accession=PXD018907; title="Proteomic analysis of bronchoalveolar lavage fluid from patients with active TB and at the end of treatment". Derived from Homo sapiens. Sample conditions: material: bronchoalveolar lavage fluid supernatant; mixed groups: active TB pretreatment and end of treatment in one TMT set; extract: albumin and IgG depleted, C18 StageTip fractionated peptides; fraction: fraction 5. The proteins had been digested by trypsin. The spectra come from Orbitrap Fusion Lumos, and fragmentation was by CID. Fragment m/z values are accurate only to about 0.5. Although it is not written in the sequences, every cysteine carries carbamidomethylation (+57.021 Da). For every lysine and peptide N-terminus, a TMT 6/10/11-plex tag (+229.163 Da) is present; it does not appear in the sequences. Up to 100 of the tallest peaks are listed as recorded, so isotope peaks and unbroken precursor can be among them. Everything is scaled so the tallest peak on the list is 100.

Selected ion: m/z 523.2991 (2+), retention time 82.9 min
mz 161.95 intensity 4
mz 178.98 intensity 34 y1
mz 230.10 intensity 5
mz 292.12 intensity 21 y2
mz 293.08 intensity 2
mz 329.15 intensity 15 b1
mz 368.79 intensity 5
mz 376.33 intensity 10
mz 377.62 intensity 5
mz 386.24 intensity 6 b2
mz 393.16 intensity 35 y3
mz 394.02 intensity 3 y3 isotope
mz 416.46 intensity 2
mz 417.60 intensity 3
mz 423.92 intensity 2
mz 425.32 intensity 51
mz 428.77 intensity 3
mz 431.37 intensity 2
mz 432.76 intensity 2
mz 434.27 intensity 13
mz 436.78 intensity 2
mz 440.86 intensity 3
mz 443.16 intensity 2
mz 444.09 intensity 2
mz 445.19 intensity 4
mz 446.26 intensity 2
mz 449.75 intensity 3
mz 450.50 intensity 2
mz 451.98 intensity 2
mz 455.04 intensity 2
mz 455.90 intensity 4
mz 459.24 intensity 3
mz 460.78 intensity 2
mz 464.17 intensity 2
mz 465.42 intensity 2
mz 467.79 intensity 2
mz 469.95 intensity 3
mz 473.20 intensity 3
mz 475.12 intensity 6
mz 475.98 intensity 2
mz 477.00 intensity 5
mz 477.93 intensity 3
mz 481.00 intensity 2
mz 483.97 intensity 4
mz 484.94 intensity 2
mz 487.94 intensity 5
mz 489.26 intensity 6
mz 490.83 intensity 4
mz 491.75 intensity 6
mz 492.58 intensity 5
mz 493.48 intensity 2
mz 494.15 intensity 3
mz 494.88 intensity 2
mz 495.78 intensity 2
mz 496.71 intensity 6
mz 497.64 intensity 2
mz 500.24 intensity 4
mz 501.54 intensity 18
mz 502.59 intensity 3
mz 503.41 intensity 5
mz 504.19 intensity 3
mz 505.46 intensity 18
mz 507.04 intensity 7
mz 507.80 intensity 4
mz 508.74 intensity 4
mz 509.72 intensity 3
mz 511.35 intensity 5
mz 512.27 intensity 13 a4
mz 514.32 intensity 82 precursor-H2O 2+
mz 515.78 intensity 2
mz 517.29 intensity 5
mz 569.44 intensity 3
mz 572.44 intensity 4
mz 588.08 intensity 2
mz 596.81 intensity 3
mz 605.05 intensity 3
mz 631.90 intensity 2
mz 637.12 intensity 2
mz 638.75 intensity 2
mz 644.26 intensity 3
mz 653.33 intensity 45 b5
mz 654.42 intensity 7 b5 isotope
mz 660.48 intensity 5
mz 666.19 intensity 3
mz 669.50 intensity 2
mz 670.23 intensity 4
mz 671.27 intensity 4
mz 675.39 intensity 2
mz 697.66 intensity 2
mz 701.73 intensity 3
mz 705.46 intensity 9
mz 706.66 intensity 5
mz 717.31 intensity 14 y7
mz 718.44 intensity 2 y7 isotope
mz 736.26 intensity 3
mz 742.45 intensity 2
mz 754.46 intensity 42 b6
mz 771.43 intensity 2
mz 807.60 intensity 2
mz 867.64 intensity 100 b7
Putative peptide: VGPGLTLC (fairly high)
Calculated monoisotopic mass: 1044.5841 Da | Precursor error: -0.4 ppm | Explained intensity: 53% | Taxon: Homo sapiens | Neutral mass: 1044.584 Da | Order not fixed by the main ion series: P3-L5